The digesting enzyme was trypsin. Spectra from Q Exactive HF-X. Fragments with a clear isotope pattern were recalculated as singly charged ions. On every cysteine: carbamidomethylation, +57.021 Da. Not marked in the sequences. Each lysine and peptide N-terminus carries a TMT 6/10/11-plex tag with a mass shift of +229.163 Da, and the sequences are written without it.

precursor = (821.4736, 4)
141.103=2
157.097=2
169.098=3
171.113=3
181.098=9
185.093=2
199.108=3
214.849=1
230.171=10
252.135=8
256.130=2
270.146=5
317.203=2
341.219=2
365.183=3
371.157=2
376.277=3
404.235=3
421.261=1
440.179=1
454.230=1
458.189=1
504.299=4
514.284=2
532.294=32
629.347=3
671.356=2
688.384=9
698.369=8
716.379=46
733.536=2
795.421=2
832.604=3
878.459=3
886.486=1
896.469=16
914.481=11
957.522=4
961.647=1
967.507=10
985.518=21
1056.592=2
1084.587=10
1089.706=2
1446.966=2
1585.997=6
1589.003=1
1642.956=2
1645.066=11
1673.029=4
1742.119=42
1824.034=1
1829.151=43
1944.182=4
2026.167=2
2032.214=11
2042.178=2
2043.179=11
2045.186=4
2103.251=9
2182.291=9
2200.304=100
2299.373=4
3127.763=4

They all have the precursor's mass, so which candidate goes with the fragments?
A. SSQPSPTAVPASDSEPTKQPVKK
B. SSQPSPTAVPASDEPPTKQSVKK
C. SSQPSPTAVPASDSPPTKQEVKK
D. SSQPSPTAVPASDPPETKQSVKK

SSQPSPTAVPASDSPPTKQEVKK (C).

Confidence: 0.99
Labelled peaks:
ion	m/z
b5+	716.379
y10+	1829.151
y9+	1742.119
b3+	532.294
b8+	985.518
b7-H2O+	896.469
y8+	1645.066
b7+	914.481
cleaved tag	230.171
b9+	1084.587
b8-H2O+	967.507
y14-NH3+	2182.291
a5+	688.384
internal-PT-H2O	181.098
internal-PTA-H2O	252.135
b5-H2O+	698.369
internal-PTA	270.146
y11+	1944.182
a3+	504.299
a8+	957.522
internal-PT	199.108
y1+	376.277
y3+	832.604
b4+	629.347
internal-AV	171.113
b2+	404.235
internal-PA	169.098
internal-PS	185.093
internal-PA-CO	141.103
internal-PASD	371.157
a9+	1056.592
internal-PS-CO	157.097
y2+	733.536
y6+	1446.966
b3-H2O+	514.284
b6-H2O+	795.421
y5+	1089.706
internal-PAS	256.130
b1+	317.203
internal-PASDS	458.189
a7+	886.486
internal-PSPTA	454.230
y4+	961.647